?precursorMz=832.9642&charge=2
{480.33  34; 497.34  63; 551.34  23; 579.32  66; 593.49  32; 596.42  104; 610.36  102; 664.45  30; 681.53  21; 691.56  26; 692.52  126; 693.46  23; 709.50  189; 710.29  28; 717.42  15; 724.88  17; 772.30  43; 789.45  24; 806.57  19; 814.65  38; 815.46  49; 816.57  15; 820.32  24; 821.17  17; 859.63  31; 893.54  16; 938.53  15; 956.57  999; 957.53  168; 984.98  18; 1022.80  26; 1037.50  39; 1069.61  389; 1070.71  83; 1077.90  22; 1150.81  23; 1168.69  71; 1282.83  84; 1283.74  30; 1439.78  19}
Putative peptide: IVAVNVLPSPEEIER (confident, 99%)
Share of listed intensity explained: 82%
Matched peaks:
| m/z | ion |
|---|---|
| 772.30 | y6 |
| 956.57 | y8 |
| 1069.61 | y9 |
| 1168.69 | y10 |
| 1282.83 | y11 |
| 497.34 | b5 |
| 596.42 | b6 |
| 709.50 | b7 |
| 806.57 | b8 |
| 893.54 | b9 |
| 938.53 | y8-H2O |
| 1150.81 | y10-H2O |
| 480.33 | b5-NH3 |
| 579.32 | b6-NH3 |
| 692.52 | b7-NH3 |
| 789.45 | b8-NH3 |
| 681.53 | a7 |
| 693.46 | b7-NH3 isotope |
| 957.53 | y8 isotope |
| 1070.71 | y9 isotope |
| 1283.74 | y11 isotope |

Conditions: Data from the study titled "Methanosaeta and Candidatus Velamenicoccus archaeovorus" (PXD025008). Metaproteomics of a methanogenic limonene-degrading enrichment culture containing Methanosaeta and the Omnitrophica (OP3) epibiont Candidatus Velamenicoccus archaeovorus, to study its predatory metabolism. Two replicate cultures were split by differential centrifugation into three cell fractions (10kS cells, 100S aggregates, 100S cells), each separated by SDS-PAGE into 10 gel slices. Sample details: run type: fraction series; organism: Methanosaeta and Candidatus Velamenicoccus archaeovorus (enrichment culture); material: cells; medium: methanogenic medium with limonene as carbon source; extract: 10 000 S pellet (10kS cells); fraction: gel slice 01. Protease used: trypsin. Instrument = LTQ Orbitrap Velos; fragmentation = CID. Fragment tolerance: 0.5 m/z.